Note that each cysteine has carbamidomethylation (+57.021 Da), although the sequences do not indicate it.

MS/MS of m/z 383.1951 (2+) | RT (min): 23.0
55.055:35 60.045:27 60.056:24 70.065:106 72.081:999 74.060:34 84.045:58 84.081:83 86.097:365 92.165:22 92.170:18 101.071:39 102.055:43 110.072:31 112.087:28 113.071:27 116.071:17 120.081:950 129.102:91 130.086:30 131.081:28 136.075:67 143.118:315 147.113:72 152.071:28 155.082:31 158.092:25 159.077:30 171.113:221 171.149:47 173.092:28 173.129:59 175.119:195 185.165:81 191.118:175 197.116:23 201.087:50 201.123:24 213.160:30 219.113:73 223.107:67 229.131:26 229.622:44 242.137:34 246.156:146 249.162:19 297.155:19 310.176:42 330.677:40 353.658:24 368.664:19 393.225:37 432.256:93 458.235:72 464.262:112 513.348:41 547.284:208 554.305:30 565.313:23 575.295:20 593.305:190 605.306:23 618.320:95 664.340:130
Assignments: 74.060 [a1], 84.045 [immonium E-18], 102.055 [immonium E], 112.087 [immonium R-17], 120.081 [immonium F], 155.082 [b2-18], 158.092 [y1-17], 173.092 [b2], 175.119 [y1], 229.131 [y2-17], 246.156 [y2], 297.155 [y5^2+], 393.225 [y3], 464.262 [y4], 575.295 [y5-18], 593.305 [y5], 664.340 [y6]
Suggested sequence: TAEAFAR
Confidence: confident, 99%
Formula: C33H52N10O11
Theoretical neutral mass: 764.3817 Da
Share of listed intensity explained: 33%
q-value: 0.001
Measured neutral mass: 764.376 Da

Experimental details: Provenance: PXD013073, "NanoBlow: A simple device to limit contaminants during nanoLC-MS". The sample was prepared from Mus musculus. The sample: material: brain tryptic digest; dose: 100 ng peptide injected. enzyme=trypsin. Precursors were fragmented using HCD; instrument: Q Exactive.